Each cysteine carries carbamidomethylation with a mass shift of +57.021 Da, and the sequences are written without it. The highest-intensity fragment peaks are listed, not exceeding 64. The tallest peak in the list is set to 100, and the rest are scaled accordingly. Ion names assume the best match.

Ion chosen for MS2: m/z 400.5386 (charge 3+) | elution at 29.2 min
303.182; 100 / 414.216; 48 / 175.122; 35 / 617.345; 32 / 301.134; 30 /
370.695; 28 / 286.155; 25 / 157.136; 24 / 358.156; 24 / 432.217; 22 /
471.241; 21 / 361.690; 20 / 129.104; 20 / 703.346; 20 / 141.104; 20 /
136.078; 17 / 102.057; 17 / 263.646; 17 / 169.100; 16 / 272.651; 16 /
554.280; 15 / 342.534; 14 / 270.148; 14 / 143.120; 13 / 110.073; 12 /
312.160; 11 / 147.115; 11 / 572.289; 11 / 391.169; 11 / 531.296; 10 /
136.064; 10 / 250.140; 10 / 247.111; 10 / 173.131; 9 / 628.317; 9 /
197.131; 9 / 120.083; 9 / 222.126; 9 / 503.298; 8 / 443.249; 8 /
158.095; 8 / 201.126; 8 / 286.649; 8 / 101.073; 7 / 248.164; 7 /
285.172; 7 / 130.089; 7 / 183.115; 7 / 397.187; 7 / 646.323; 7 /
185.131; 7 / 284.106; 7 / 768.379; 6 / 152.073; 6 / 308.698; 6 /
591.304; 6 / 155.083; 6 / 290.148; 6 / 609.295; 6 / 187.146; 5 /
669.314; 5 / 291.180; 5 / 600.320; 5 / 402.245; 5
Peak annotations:
101.073: immonium Q
102.057: immonium E
110.073: immonium H
136.078: immonium Y
158.095: y1-17
175.122: y1
285.172: y2-18
286.155: y2-17
286.649: b5^2
301.134: b2
303.182: y2
312.160: internal-LTN(-17.03)
358.156: b3
414.216: y3-18
443.249: a4
471.241: b4
531.296: y4
554.280: b5-18
572.289: b5
628.317: y5
669.314: b6
768.379: b7
Peptide call: YHGLTN(-17.03)VEQR
How sure: probable, 90%
Alternative assignments: none close
Molecular formula: C52H78N16O17; Calculated monoisotopic mass: 1198.5731 Da; Explained intensity: 48%; Cleavages seen: 8 of 9

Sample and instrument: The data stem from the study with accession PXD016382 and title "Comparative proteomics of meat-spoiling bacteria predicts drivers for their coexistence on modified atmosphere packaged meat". Recorded for this sample: material: bacterial cells; medium: meat simulation medium; time: exponential growth phase. Digestion was done with trypsin. Setup: Q Exactive HF-X, HCD.